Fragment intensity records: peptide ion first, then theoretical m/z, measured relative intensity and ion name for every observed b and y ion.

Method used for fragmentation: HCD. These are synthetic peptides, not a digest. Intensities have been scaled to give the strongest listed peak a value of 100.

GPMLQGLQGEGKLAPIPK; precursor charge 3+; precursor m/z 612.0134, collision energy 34
147.113 <11> "y1"
155.081 <43> "b2"
244.166 <100> "y2"
286.122 <28> "b3"
357.250 <2> "y3"
399.206 <8> "b4"
412.274 <3> "y8^2"
454.302 <12> "y4"
505.306 <4> "y10^2"
525.340 <7> "y5"
527.265 <4> "b5"
569.335 <6> "y11^2"
584.286 <2> "b6"
625.877 <4> "y12^2"
638.424 <6> "y6"
654.388 <21> "y13^2"
697.370 <2> "b7"
718.417 <15> "y14^2"
774.959 <16> "y15^2"
823.540 <8> "y8"
840.479 <7> "y16^2"
952.583 <3> "y9"
1009.604 <17> "y10"
1137.663 <6> "y11"
1250.747 <1> "y12"
1307.768 <5> "y13"

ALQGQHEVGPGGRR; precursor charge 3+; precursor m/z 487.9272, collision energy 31
175.119 <6> "y1"
185.128 <13> "b2"
271.662 <2> "y5^2"
300.172 <5> "y6^2"
313.187 <3> "b3"
349.706 <7> "y7^2"
414.228 <6> "y8^2"
482.757 <17> "y9^2"
542.316 <2> "y5"
546.786 <6> "y10^2"
575.297 <100> "y11^2"
599.337 <3> "y6"
639.327 <94> "y12^2"
695.869 <7> "y13^2"
698.406 <3> "y7"

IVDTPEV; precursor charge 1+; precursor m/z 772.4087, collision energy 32
213.160 <14> "b2"
247.129 <6> "y2"
328.187 <13> "b3"
344.182 <100> "y3"
429.234 <10> "b4"
445.229 <8> "y4"

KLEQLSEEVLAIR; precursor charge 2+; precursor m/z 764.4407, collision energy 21
175.119 <40> "y1"
242.186 <30> "b2"
288.203 <8> "y2"
359.240 <30> "y3"
371.229 <32> "b3"
472.324 <13> "y4"
499.287 <9> "b4"
571.393 <31> "y5"
612.372 <51> "b5"
700.393 <32> "y12^2"
828.446 <10> "b7"
829.478 <13> "y7"
916.510 <100> "y8"
1029.594 <32> "y9"
1157.652 <38> "y10"
1240.678 <13> "b11"
1286.695 <59> "y11"
1353.762 <27> "b12"
1399.779 <29> "y12"

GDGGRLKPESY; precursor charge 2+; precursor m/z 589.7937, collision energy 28
173.056 <4> "b2"
182.081 <7> "y1"
269.113 <18> "y2"
391.219 <5> "b8^2"
398.156 <2> "y3"
443.200 <5> "b5"
455.741 <27> "b9^2"
495.209 <50> "y4"
499.257 <36> "b10^2"
503.769 <100> "y9^2"
556.284 <6> "b6"
561.283 <2> "y10^2"
623.304 <5> "y5"
684.379 <79> "b7"
736.388 <3> "y6"
781.432 <1> "b8"
910.474 <14> "b9"
997.506 <2> "b10"
1006.532 <3> "y9"

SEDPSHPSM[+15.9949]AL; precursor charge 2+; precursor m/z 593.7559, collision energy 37
132.102 <23> "y1"
203.139 <14> "y2"
217.082 <100> "b2"
332.109 <30> "b3"
350.174 <7> "y3"
419.172 <9> "b8^2"
534.259 <49> "y5"
653.253 <22> "b6"
671.318 <8> "y6"
750.305 <6> "b7"
758.350 <5> "y7"
837.337 <5> "b8"
855.403 <39> "y8"
970.430 <18> "y9"
984.373 <6> "b9"
1055.410 <4> "b10"

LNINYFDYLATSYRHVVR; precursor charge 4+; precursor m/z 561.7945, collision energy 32
175.119 <8> "y1"
228.134 <24> "b2"
341.218 <3> "b3"
363.537 <1> "y9^3"
415.243 <2> "y6^2"
455.261 <4> "b4"
458.759 <6> "y7^2"
509.283 <30> "y8^2"
544.802 <100> "y9^2"
601.344 <45> "y10^2"
618.325 <10> "b5"
682.875 <30> "y11^2"
740.389 <41> "y12^2"
765.393 <1> "b6"
813.923 <21> "y13^2"
880.420 <7> "b7"
895.455 <11> "y14^2"
952.476 <10> "y15^2"
1043.483 <4> "b8"

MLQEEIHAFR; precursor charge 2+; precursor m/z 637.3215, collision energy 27
175.119 <13> "y1"
245.132 <25> "b2"
322.187 <22> "y2"
373.190 <24> "b3"
393.224 <27> "y3"
515.259 <71> "y8^2"
530.283 <44> "y4"
571.801 <49> "y9^2"
631.276 <8> "b5"
643.367 <32> "y5"
772.410 <47> "y6"
901.453 <100> "y7"
1029.511 <79> "y8"
1142.595 <9> "y9"

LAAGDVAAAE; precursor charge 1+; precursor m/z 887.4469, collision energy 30
185.128 <58> "b2"
219.098 <24> "y2"
256.166 <100> "b3"
313.187 <92> "b4"
361.172 <11> "y4"
428.214 <98> "b5"
527.282 <77> "b6"
598.320 <89> "b7"
669.357 <54> "b8"

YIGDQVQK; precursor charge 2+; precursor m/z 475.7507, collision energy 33
147.113 <13> "y1"
275.171 <21> "y2"
277.155 <7> "b2"
374.240 <13> "y3"
502.298 <12> "y4"
617.325 <5> "y5"
674.347 <100> "y6"
787.431 <16> "y7"

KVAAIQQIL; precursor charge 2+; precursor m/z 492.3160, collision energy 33
132.102 <39> "y1"
228.171 <8> "b2"
245.186 <26> "y2"
299.208 <10> "b3"
306.197 <40> "b6^2"
370.245 <33> "b4"
373.245 <2> "y3"
483.329 <92> "b5"
611.388 <68> "b6"
739.446 <100> "b7"
852.530 <12> "b8"

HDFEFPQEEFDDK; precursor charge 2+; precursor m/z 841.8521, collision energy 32
147.113 <16> "y1"
253.093 <100> "b2"
262.140 <36> "y2"
377.167 <17> "y3"
400.162 <18> "b3"
524.235 <24> "y4"
529.204 <41> "b4"
653.278 <16> "y5"
676.273 <44> "b5"
773.325 <3> "b6"
782.320 <14> "y6"
901.384 <4> "b7"
1007.432 <62> "y8"
1030.427 <3> "b8"
1154.500 <24> "y9"
1159.469 <8> "b9"
1283.543 <8> "y10"
1306.537 <3> "b10"
1421.564 <4> "b11"
1430.611 <22> "y11"
1545.638 <14> "y12"

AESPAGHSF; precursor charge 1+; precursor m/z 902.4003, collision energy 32
390.177 <76> "y3"
447.199 <53> "y4"
615.289 <100> "y6"
650.289 <91> "b7"
702.321 <53> "y7"
737.321 <54> "b8"